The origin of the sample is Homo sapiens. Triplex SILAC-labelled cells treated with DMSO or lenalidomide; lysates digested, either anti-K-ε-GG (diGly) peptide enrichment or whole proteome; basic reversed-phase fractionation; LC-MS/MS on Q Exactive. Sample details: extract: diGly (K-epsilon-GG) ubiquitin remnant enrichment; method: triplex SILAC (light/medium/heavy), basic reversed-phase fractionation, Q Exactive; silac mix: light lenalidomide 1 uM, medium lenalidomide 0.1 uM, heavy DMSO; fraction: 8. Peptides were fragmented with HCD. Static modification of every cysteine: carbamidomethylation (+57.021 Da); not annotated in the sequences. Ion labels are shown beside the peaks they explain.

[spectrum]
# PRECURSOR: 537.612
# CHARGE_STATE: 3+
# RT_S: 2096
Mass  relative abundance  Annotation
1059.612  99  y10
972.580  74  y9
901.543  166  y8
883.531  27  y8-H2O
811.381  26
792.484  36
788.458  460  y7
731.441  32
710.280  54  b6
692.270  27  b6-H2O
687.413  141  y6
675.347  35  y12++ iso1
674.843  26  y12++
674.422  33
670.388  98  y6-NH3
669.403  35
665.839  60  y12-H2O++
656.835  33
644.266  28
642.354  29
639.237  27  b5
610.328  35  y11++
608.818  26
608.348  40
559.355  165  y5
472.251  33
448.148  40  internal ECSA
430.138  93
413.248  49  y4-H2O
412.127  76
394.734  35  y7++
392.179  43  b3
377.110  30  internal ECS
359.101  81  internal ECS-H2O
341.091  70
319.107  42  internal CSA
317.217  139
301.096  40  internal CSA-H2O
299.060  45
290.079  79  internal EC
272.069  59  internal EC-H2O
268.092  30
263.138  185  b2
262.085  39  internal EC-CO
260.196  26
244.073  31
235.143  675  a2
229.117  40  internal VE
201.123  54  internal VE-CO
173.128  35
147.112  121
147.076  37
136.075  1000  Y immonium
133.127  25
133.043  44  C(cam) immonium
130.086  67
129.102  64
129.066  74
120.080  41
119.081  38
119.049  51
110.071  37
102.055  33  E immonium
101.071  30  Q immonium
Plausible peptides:
1. YVECSALTQKGLKN: very strong
Modifications: only the fixed ones; Elemental formula: C69H115N19O23S; Calculated mass: 1609.8134 Da; Intensity explained: 74%; Cleavages seen: 8 of 13; Species: Homo sapiens